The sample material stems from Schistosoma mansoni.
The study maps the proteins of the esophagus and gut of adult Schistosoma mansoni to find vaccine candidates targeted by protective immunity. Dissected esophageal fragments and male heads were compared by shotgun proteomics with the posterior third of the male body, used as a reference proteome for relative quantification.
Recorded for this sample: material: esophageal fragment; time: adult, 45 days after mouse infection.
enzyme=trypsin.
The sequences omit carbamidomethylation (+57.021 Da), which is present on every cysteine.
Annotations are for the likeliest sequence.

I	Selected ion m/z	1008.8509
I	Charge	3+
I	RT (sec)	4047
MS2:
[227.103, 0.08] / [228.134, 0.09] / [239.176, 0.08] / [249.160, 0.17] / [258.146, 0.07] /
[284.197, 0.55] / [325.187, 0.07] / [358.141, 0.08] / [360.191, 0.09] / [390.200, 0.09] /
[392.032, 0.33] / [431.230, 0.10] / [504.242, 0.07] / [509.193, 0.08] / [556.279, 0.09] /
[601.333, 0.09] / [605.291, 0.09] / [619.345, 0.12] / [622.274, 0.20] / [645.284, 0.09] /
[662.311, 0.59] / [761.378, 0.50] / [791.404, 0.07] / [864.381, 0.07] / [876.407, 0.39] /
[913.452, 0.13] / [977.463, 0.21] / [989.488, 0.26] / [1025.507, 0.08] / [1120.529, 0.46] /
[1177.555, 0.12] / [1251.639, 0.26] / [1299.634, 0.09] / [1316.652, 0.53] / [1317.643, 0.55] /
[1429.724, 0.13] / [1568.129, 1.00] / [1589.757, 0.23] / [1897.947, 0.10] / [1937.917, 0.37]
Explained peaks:
| m/z | ion |
|---|---|
| 228.134 | internal LGG |
| 258.146 | y2-H2O |
| 284.197 | b3 |
| 390.200 | y3 |
| 504.242 | y4 |
| 509.193 | internal PNHC |
| 556.279 | internal PVMLD |
| 601.333 | b6-H2O |
| 605.291 | y5 |
| 619.345 | b6 |
| 622.274 | internal PNHCL |
| 645.284 | y6-NH3 |
| 662.311 | y6 |
| 761.378 | y7 |
| 876.407 | y8 |
| 989.488 | y9 |
| 1120.529 | y10 |
| 1299.634 | y12-NH3 |
| 1316.652 | y12 |
| 1429.724 | y13 |
| 1589.757 | y14 |
| 1937.917 | y17 |
Matches:
1) AVLYTALGGLQPNHCLPVMLDVGTNNEK, 0.99
Monoisotopic mass: 3023.5209 Da
Matched intensity: 59%
Bond coverage: 14 of 27
Protein: Putative malic enzyme (A0A3Q0KMA4)
Observed mass: 3023.531 Da
Residues whose order the peaks leave open: A1-L3, Y4-A6, L7-Q11, P12-H14, P17-V18, N26-K28